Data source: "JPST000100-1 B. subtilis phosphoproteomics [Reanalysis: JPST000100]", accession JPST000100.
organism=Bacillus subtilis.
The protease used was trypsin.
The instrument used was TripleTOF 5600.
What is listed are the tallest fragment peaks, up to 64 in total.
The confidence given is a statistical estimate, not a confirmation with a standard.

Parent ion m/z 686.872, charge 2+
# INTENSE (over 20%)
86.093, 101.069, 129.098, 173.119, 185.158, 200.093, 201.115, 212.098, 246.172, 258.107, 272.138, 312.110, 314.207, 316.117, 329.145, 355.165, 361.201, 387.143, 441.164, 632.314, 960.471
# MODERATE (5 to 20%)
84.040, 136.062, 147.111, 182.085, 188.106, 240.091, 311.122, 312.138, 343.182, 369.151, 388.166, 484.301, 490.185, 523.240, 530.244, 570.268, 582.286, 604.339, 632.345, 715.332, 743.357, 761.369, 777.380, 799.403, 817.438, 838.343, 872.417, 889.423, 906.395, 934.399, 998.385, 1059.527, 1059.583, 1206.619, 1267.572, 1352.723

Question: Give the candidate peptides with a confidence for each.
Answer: SILVAQEAAEDVK (very strong)

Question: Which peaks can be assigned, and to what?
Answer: 147.111 = y1, 314.207 = b3, 632.314 = y6, 743.357 = y7-H2O, 761.369 = y7, 889.423 = y8, 960.471 = y9, 1059.527 = y10

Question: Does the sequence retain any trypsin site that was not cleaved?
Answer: None present.

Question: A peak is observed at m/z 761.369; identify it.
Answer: The peak at m/z 761.369 is y7: the last 7 residues (EAAEDVK), charge 1+.